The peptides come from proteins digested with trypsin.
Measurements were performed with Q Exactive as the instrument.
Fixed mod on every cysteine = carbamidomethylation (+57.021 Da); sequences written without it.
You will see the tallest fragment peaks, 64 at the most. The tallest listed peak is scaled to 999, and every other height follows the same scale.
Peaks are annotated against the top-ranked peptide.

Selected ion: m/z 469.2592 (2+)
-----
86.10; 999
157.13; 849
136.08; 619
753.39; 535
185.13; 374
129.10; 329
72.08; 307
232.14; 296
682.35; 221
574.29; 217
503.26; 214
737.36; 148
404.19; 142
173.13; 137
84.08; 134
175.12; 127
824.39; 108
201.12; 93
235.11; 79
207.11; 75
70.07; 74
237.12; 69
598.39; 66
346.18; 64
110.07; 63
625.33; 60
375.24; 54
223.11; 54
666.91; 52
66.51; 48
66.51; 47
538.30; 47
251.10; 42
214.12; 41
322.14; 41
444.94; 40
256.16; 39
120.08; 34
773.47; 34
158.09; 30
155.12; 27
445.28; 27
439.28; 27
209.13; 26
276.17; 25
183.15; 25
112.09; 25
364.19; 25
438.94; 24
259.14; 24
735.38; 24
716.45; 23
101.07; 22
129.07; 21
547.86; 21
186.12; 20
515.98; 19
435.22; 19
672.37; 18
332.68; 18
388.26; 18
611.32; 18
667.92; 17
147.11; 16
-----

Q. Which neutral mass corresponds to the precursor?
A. 936.504 Da, where the mass equals 2 times (m/z − 1.00728).

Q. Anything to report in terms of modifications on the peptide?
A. No.

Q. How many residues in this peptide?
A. Residue count: 9.

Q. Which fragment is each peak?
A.
175.12: y1
276.17: y2
375.24: y3
538.30: y4
625.33: y5
682.35: y6
753.39: y7
185.13: b2
256.16: b3
158.09: y1-NH3
259.14: y2-NH3
332.68: y6-H2O²⁺
735.38: y7-H2O
157.13: a2
101.07: int(AG-CO)
129.07: int(AG)
223.11: int(SY-CO)
251.10: int(SY)
72.08: V immonium
86.10: L/I immonium
112.09: R-NH3 immonium
136.08: Y immonium

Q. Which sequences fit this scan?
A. ALAGSYVTR
ID confidence: confident, 99%
Looks chimeric with: LSYAVGDGR, charge 2, m/z 469.24; its peaks: b2 201.12, y2 232.14, b3 364.19, y4 404.19, b4 435.22, y5 503.26, y6 574.29, y7 737.36, y8 824.39